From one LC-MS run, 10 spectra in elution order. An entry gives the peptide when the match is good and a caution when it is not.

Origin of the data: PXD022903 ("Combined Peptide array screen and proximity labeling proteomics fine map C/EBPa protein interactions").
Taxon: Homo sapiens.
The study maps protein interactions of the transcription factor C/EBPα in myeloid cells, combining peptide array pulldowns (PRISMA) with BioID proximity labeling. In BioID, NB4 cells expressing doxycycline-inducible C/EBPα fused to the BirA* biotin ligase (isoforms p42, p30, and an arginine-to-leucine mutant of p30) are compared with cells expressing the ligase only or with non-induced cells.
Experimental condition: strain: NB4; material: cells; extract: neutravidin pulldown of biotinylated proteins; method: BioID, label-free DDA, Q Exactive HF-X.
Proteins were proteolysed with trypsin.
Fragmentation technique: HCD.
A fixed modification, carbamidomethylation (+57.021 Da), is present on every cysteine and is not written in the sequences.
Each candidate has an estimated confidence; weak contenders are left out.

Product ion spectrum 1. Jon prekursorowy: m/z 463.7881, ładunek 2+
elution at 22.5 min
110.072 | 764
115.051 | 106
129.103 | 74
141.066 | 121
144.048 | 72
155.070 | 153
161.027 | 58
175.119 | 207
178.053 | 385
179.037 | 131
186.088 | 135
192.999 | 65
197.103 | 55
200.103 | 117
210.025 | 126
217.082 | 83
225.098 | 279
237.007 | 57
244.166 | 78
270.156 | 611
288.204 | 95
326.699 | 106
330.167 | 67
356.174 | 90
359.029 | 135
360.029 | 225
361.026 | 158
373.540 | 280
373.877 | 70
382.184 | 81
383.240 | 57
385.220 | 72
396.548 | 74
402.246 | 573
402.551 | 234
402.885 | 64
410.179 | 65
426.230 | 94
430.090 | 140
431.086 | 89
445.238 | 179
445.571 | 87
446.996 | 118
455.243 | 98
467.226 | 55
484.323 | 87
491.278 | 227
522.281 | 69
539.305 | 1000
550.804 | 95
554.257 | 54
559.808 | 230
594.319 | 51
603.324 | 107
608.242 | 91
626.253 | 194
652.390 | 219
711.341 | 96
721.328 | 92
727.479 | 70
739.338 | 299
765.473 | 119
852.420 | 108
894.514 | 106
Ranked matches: unidentified

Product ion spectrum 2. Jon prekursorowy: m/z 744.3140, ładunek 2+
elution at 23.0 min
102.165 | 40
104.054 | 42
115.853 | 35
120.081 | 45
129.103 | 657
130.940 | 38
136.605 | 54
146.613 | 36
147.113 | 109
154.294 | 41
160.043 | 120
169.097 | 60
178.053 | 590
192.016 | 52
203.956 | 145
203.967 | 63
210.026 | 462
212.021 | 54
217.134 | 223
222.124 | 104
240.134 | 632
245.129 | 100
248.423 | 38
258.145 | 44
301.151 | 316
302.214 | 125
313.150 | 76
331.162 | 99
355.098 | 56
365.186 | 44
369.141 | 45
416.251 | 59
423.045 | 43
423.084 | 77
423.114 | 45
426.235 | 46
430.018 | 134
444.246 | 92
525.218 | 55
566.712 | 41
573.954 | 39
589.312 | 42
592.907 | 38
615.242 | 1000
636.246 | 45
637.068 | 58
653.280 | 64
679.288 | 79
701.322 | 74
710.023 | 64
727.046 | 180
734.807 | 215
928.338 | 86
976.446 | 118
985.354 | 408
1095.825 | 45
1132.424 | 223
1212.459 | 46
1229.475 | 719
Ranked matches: {"EKPFGCDQCSMK at M+1": "99%"}
Ions assigned: y1 147.113, y3 365.186, y4 525.218, y5 653.280, y7 928.338, y8 985.354, y9 1132.424, y9²⁺ 566.712, y10 1229.475, y10²⁺ 615.242, y11²⁺ 679.288, b2 258.145, y1-H2O 129.103, y5-NH3 636.246, y10-NH3 1212.459, b2-H2O 240.134, precursor-H2O²⁺ 734.807, int. PF-CO 217.134, int. PF 245.129, imm M 104.054, imm F 120.081

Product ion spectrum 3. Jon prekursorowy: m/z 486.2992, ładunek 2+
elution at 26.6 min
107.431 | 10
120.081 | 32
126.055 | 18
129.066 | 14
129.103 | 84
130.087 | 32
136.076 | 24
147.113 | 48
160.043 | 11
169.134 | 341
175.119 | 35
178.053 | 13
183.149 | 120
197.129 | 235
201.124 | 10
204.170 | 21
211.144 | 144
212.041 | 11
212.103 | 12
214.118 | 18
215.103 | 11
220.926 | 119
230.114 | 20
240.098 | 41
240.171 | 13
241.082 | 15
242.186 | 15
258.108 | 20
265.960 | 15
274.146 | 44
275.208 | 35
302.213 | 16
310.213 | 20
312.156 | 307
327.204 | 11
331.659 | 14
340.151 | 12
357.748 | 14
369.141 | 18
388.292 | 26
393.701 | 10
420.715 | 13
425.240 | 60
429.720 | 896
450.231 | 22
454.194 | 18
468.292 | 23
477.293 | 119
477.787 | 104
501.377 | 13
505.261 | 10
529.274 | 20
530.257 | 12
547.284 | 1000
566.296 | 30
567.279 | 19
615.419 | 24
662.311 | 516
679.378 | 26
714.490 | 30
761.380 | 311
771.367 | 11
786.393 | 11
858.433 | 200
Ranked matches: {"QEVNILKK": "90%"}
Ions assigned: y1 147.113, y2 275.208, y3 388.292, y4 501.377, y5 615.419, y6 714.490, y6²⁺ 357.748, b2 258.108, y1-H2O 129.103, y1-NH3 130.087, b2-H2O 240.098, b2-NH3 241.082, b3-NH3 340.151, b4-NH3 454.194, b5-H2O 566.296, b5-NH3 567.279, b6-H2O 679.378, a2 230.114, precursor-H2O²⁺ 477.293, precursor-NH3²⁺ 477.787

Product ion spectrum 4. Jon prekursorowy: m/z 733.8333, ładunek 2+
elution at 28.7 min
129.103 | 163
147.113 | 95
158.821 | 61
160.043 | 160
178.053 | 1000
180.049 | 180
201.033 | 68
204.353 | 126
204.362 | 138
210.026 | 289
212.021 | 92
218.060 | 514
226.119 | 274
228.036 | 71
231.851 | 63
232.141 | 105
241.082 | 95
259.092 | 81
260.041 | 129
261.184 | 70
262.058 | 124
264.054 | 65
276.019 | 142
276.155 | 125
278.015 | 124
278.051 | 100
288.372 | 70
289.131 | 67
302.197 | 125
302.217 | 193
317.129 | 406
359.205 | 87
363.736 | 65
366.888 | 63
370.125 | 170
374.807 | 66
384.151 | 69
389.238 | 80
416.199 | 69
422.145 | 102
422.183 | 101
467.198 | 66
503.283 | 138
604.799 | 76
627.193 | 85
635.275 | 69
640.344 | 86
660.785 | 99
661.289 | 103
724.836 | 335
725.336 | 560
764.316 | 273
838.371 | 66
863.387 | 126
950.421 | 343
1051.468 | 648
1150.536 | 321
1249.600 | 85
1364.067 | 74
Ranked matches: {"GCVVTSVESNSN[Deamidated]GR": "75%", "GCVVTSVESN[Deamidated]SNGR": "20%"}
Ions assigned, taking the likeliest candidate: y2 232.141, y6 635.275, y7 764.316, y8 863.387, y9 950.421, y10 1051.468, y11 1150.536, y12 1249.600, b2 218.060, b3 317.129, b4 416.199, y9-NH3²⁺ 467.198, a3 289.131

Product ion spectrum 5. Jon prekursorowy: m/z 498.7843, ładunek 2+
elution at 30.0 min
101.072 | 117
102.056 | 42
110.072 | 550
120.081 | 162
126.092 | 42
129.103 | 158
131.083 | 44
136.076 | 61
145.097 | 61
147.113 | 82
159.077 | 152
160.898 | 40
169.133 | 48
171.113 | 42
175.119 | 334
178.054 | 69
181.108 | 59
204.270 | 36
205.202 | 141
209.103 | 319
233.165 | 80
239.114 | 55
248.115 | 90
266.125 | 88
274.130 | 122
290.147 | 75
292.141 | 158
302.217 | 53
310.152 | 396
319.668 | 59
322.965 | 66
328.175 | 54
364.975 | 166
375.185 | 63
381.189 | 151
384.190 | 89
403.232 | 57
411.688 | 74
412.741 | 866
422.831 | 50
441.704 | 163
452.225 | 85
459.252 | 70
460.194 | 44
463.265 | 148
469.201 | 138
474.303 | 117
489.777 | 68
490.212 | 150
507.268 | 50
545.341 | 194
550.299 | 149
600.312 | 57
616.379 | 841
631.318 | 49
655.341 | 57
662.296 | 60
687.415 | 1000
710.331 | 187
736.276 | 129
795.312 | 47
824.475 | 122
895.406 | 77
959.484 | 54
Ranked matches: {"ATHAAALSVR": "99%"}
Ions assigned: y1 175.119, y4 474.303, y5 545.341, y6 616.379, y7 687.415, y8 824.475, y8²⁺ 412.741, y9²⁺ 463.265, b3 310.152, b4 381.189, b5 452.225, b3-H2O 292.141, a2 145.097, precursor-H2O²⁺ 489.777, int. HA-CO 181.108, int. HA 209.103, int. TH 239.114, imm H 110.072

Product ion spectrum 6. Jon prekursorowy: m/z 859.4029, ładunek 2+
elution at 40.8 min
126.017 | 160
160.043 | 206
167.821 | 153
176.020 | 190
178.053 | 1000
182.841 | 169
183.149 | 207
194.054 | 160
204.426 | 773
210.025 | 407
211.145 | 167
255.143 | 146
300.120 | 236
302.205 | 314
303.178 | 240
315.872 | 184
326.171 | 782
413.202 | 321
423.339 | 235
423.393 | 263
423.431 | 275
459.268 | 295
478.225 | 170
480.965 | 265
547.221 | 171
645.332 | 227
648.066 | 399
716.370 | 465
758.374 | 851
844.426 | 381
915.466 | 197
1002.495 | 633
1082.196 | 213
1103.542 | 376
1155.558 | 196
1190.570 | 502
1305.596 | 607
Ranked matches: {"SDPLDSTSAQAGEGVQR": "99%"}
Ions assigned: y2 303.178, y4 459.268, y6 645.332, y7 716.370, y8 844.426, y9 915.466, y10 1002.495, y11 1103.542, y12 1190.570, y13 1305.596, y15²⁺ 758.374, b3 300.120, b4 413.202, int. PL-CO 183.149, int. PL 211.145, int. DPL 326.171

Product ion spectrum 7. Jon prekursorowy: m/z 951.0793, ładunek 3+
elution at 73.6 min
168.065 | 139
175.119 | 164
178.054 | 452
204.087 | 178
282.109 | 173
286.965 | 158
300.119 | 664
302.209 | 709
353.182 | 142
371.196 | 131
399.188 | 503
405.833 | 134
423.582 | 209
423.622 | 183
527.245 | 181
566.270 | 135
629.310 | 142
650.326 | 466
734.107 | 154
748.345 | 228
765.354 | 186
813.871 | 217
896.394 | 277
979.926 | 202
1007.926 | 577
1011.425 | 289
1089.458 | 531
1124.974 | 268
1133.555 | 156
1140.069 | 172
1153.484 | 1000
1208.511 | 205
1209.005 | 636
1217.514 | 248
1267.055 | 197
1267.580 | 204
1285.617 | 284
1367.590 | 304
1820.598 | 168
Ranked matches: {"ESTVQGAYGSEDMKEGGIDMDAFQER at M+1": "99%"}
Ions assigned: y1 175.119, y5 650.326, y6 765.354, y7 896.394, y8 1011.425, y12 1367.590, y13²⁺ 748.345, y14²⁺ 813.871, y18²⁺ 1007.926, y19²⁺ 1089.458, y20²⁺ 1124.974, y21²⁺ 1153.484, y22²⁺ 1217.514, y23²⁺ 1267.055, y22-H2O²⁺ 1208.511, y22-NH3²⁺ 1209.005, b3-H2O 300.119, b4-H2O 399.188, b5-H2O 527.245

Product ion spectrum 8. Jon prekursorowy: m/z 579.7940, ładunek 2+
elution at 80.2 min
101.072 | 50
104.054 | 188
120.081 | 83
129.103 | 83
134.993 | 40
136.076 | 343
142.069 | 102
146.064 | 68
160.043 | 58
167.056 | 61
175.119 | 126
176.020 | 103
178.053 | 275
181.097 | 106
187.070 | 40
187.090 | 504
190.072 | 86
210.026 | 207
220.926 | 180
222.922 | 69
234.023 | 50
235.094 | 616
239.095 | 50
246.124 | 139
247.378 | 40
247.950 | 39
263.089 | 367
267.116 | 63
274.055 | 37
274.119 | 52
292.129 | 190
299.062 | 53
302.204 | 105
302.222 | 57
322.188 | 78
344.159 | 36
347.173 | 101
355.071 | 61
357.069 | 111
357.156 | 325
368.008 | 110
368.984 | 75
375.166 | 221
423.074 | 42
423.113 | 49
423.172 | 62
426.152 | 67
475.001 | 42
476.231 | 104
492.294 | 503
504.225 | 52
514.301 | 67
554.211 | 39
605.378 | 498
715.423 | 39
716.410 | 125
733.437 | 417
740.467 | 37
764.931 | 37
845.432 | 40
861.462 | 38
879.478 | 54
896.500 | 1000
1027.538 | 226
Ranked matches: {"MMYQIGLFR": "99%"}
Ions assigned: y1 175.119, y2 322.188, y4 492.294, y5 605.378, y6 733.437, y7 896.500, y8 1027.538, b2 263.089, b3 426.152, b4 554.211, y6-NH3 716.410, y7-NH3 879.478, a2 235.094, int. YQ 292.129, int. MYQ 423.172, imm Q 101.072, imm M 104.054, imm F 120.081, imm Y 136.076

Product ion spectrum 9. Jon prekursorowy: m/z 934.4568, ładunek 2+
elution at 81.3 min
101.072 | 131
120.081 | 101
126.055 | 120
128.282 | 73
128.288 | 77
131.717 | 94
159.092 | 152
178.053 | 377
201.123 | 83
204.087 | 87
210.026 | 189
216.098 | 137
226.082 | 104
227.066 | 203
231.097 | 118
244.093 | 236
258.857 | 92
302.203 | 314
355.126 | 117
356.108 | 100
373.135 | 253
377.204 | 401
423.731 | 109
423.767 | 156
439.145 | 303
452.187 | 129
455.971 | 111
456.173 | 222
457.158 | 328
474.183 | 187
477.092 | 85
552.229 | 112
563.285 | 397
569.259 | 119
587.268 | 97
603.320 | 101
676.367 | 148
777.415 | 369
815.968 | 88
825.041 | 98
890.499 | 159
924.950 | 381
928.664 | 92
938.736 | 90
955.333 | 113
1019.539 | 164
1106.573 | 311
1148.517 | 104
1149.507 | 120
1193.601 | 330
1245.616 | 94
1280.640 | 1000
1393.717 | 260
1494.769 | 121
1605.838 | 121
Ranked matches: {"QDETLSSSEITLWTEK at M+1": "99%"}
Ions assigned: y3 377.204, y4 563.285, y5 676.367, y6 777.415, y7 890.499, y8 1019.539, y9 1106.573, y10 1193.601, y11 1280.640, y12 1393.717, y13 1494.769, b2 244.093, b3 373.135, b4 474.183, b5 587.268, b2-H2O 226.082, b2-NH3 227.066, b3-H2O 355.126, b3-NH3 356.108, b4-H2O 456.173, b4-NH3 457.158, b5-H2O 569.259, a1 101.072, a2 216.098, precursor-H2O²⁺ 924.950, int. LS 201.123, int. ET 231.097, imm W 159.092

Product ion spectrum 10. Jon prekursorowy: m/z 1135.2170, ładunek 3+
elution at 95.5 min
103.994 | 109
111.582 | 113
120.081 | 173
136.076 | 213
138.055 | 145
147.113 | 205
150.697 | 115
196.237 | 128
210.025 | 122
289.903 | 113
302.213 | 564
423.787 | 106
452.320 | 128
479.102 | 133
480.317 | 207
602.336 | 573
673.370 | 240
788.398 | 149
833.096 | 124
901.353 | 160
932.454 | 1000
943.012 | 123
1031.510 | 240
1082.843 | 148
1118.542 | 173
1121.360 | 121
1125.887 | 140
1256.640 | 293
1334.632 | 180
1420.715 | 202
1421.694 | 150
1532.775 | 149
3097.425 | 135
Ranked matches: {"VGLPIGQGGFGCIYLADM[Oxidation]NSSESVGSDAPCVVK at M+3": "85%"}
Ions assigned: y1 147.113, y5 602.336, y6 673.370, y7 788.398, y9 932.454, y10 1031.510, y11 1118.542, y13 1334.632, b5 480.317, b13 1256.640, b15 1532.775, a5 452.320, imm F 120.081, imm Y 136.076